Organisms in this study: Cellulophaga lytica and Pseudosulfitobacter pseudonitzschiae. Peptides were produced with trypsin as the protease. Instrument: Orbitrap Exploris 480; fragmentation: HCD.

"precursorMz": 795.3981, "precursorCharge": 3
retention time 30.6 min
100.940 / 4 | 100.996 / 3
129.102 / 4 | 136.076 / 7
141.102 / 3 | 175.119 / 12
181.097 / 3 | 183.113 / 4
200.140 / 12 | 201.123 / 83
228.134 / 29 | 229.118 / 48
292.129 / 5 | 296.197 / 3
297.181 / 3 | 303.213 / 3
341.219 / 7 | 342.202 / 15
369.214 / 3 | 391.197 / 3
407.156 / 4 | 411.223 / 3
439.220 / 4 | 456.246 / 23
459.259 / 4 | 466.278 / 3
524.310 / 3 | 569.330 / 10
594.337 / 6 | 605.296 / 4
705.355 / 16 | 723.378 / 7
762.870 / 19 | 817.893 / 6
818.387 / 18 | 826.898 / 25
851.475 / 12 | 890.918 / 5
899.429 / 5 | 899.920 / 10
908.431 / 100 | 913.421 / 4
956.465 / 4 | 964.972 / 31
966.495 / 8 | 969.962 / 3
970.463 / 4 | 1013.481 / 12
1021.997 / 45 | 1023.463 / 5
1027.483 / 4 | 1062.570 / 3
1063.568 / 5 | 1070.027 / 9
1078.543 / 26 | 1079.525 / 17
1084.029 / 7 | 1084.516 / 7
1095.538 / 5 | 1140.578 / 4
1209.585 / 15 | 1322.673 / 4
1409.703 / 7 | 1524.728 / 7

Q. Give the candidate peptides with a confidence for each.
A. DILNIYQDSINEDKEQYKR, confident, 99%

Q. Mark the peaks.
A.
175.119,y1
303.213,y2
466.278,y3
594.337,y4
723.378,y5
851.475,y6
966.495,y7
1095.538,y8
1209.585,y9
605.296,y9++
1322.673,y10
1409.703,y11
705.355,y11++
1524.728,y12
762.870,y12++
826.898,y13++
908.431,y14++
964.972,y15++
1021.997,y16++
1078.543,y17++
229.118,b2
342.202,b3
456.246,b4
569.330,b5
817.893,y13-H2O++
818.387,y13-NH3++
899.429,y14-H2O++
899.920,y14-NH3++
956.465,y15-NH3++
1013.481,y16-NH3++
1070.027,y17-NH3++
439.220,b4-NH3
201.123,a2
200.140,int. LN-CO
228.134,int. LN
292.129,int. YQ
341.219,int. ILN
391.197,int. NIY
407.156,int. YQD
136.076,Imm-Y

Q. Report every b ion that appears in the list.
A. b2, b3, b4 and b5.